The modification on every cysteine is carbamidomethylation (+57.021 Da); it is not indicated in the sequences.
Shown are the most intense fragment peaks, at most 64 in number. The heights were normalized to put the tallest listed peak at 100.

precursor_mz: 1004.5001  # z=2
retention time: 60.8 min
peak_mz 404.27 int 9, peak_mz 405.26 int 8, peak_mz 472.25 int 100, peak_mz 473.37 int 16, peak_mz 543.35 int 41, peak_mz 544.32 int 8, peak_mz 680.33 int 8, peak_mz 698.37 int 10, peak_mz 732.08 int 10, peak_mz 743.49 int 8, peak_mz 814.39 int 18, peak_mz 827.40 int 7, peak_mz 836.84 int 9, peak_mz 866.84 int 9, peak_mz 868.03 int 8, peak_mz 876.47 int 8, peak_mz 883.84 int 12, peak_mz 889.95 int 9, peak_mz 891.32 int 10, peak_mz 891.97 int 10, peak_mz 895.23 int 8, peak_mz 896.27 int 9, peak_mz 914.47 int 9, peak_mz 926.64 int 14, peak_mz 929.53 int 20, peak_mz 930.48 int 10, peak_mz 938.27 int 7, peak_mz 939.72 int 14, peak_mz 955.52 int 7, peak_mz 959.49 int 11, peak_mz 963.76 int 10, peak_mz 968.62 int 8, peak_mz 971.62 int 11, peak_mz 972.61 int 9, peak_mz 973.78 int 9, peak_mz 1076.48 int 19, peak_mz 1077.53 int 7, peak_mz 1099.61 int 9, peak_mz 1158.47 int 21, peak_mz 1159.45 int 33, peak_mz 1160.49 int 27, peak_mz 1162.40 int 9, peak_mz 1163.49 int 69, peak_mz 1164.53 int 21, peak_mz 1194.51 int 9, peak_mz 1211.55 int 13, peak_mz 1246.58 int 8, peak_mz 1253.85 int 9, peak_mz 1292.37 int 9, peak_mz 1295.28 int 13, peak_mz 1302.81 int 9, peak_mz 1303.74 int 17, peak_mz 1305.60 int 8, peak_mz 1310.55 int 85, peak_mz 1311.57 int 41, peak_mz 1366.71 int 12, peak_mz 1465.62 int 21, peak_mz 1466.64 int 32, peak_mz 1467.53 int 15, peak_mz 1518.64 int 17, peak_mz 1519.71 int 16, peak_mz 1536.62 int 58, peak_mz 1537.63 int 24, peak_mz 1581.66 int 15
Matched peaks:
472.25,y4+
543.35,y5+ +A
814.39,y8+ +GDV
929.53,y9+ +D
1076.48,y10+ +M[Oxidation]
1163.49,y11+ +S
1310.55,y12+ +F
1466.64,y14+ +GV
1581.66,y15+ +D
891.32,y17++ +VT
698.37,b7+
1194.51,b11+
1366.71,b13+ +GD
1465.62,b14+ +V
1536.62,b15+ +A
680.33,b7-H2O+
827.40,b8-H2O+
914.47,b9-H2O+
1518.64,b15-H2O+
473.37,y4+ isotope
544.32,y5+ isotope
930.48,y9+ isotope
1077.53,y10+ isotope
1164.53,y11+ isotope
1311.57,y12+ isotope
1467.53,y14+ isotope
1519.71,b15-H2O+ isotope
1537.63,b15+ isotope
Suggested sequence: LIVTDGVFSM[Oxidation]DGDVAPLDK
Reliability: very high, 99%
Formula: C88H142N20O31S | Theoretical neutral mass: 2006.9871 Da | Bonds covered: 11 of 18 | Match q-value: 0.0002 | From protein: 2-amino-3-ketobutyrate coenzyme A ligase, mitochondrial (TCDM_09537, V5BEA8) | Protein positions: 184-202 | Organism: Trypanosoma cruzi | Precursor neutral mass: 2006.986 Da

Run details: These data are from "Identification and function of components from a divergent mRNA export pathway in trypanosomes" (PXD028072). This one is from Trypanosoma cruzi Dm28c. Affinity-purified proteins were run into 4–12% NuPAGE gel, silver-stained, excised and digested in-gel with trypsin; peptides were analysed by nano LC-MS/MS on C18 with an Orbitrap (data-dependent CID). Sample details: strain: Dm28c; genotype: wild type. Enzyme: trypsin. Spectra from LTQ Orbitrap XL ETD. Fragment masses are of low resolution, good to about 0.5 m/z.